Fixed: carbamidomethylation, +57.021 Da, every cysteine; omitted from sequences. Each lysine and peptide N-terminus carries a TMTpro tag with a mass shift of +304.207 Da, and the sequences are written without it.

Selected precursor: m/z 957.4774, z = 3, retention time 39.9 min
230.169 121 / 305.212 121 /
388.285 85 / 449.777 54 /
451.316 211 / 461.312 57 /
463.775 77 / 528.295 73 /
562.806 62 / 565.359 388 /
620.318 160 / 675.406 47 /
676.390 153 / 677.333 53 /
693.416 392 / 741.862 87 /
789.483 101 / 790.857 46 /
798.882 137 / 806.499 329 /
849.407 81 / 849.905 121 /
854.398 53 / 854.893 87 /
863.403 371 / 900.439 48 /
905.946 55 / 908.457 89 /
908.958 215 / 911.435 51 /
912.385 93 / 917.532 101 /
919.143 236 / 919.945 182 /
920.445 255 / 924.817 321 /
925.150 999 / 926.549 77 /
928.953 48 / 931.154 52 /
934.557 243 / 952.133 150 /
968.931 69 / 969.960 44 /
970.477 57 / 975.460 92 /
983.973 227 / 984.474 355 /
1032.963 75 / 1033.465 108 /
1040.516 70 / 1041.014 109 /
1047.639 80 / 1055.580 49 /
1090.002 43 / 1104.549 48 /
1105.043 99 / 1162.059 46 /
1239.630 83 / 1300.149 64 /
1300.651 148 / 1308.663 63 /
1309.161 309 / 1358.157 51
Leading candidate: RVTQHES(+79.97)DNENEIQIQNK - firm
PTMs: phosphorylation on S7 | Chemical formula: C104[13C]14H195N32[15N]4O44P | Mass error: -3.9 ppm | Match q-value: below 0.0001 | Precursor neutral mass: 2869.410 Da
What each peak is:
ion	m/z
prec-98^3+ isotope	925.150
y3	693.416
y2	565.359
b12-98^2+	863.403
b14-98^2+ isotope	984.474
y4	806.499
prec-98^3+	924.817
b13-98^2+ isotope	920.445
y5	934.557
b14-98^2+	983.973
y1	451.316
b13-98^2+	919.945
b8-98^2+	620.318
y3-17	676.390
b11-98^2+	798.882
tag ion	305.212
b15-98^2+ isotope	1041.014
b14^2+ isotope	1033.465
y5-17	917.532
b4	789.483
b16-98^2+ isotope	1105.043
b12^2+	912.385
b10-98^2+	741.862
b8-98	1239.630
y6	1047.639
b5^2+	463.775
b5	926.549
b14^2+	1032.963
b6^2+	528.295
b15-98^2+	1040.516
b13^2+	968.931
b7-98^2+	562.806
b1	461.312
b9-98^2+	677.333
b6	1055.580
b16-98^2+	1104.549
y3-18	675.406

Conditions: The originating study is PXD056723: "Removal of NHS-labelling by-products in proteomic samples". Species listed for the study: Homo sapiens and Bos taurus. Recorded for this sample: strain: Expi293; material: cell line tryptic peptides; treatment: pooled quench conditions; extract: phosphopeptide enriched (Zr IMAC); pooled channels: Tris, hydroxylamine, methylamine quench. Enzyme used for proteolysis: trypsin. The measurements used Orbitrap Ascend as the mass spectrometer and HCD for fragmentation.